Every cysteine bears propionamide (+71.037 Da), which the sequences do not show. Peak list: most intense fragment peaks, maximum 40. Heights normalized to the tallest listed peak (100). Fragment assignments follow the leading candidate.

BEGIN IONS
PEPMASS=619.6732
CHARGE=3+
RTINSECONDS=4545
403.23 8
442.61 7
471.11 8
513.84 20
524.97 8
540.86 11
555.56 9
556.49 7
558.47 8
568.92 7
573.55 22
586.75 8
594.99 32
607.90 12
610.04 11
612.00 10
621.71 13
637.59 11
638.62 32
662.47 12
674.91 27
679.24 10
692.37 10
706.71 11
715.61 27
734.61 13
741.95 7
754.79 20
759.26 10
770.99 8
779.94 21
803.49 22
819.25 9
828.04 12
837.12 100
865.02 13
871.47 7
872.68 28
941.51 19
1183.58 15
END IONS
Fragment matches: 837.12 y15(2+); 872.68 y16(2+); 715.61 y13(2+); 573.55 y6; 803.49 y8; 779.94 y14(2+); 941.51 b8; 1183.58 b10; 828.04 y15-18(2+); 662.47 b12-18(2+); 558.47 y15(3+); 403.23 y4; 770.99 y14-18(2+)
Likeliest peptide: LANEVREEIETGLAGKK (0.99)
Formula: C79H137N23O28; Theoretical neutral mass: 1856.0003 Da; Mass error: -1.4 ppm; Explained intensity: 47%; Species: Eubacterium maltosivorans

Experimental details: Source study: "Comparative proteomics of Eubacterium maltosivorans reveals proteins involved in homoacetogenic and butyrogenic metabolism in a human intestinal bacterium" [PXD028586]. The biological material was derived from Eubacterium maltosivorans. Cells harvested at late exponential phase; in-stage-tip preparation with DTT reduction, acrylamide alkylation, on-tip trypsin digestion on C18 membranes; nanoLC-MS/MS on an LTQ-Orbitrap XL. Recorded for this sample: material: cells; time: late exponential phase. Digested with trypsin. Fragmentation was done with CID. Fragment masses are of low resolution, good to about 0.5 m/z.